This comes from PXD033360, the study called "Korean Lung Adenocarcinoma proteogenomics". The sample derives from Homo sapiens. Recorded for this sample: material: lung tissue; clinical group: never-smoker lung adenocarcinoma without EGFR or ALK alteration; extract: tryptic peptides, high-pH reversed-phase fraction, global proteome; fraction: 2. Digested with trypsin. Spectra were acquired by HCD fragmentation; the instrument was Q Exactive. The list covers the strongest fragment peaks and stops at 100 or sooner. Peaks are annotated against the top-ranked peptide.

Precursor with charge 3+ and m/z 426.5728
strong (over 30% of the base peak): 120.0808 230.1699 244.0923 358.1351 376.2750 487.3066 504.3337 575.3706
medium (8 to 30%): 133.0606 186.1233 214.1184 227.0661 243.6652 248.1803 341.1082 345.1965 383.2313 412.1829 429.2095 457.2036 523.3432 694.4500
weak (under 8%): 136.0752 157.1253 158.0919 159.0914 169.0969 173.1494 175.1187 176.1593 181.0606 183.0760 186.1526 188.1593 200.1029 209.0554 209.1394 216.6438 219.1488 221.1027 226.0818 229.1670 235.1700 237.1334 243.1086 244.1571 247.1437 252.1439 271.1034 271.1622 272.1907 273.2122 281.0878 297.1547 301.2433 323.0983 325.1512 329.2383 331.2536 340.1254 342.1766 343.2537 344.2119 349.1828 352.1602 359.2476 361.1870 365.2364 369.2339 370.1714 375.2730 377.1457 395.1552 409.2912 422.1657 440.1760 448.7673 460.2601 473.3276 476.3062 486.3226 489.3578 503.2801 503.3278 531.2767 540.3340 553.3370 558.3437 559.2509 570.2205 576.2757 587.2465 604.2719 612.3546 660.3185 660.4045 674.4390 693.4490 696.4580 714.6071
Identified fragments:
y1+ 376.2750
y2+ 504.3337
y3+ 575.3706
y4+ 674.4390
b2+ 244.0923
b3+ 358.1351
b4+ 457.2036
b5+ 604.2719
y1-NH3+ 359.2476
y2-H2O+ 486.3226
y2-NH3+ 487.3066
y2-NH3++ 244.1571
y3-NH3+ 558.3437
b2-H2O+ 226.0818
b2-NH3+ 227.0661
b3-H2O+ 340.1254
b3-NH3+ 341.1082
b4-NH3+ 440.1760
b5-NH3+ 587.2465
a4+ 429.2095
a5+ 576.2757
NV-CO internal 186.1233
AQ internal 200.1029
NV internal 214.1184
VF-CO internal 219.1488
QN internal 243.1086
VF internal 247.1437
QNV internal 342.1766
NVF internal 361.1870
imm F 120.0808
whole tag 230.1699
Top candidate: DQNVFVAQK[+229.1629] (high, 99%)
Calculated monoisotopic mass: 1276.6978 Da | Bonds covered: 7 of 8 | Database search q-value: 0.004 | Observed mass: 1276.697 Da | Order not fixed by the main ion series: D1-Q2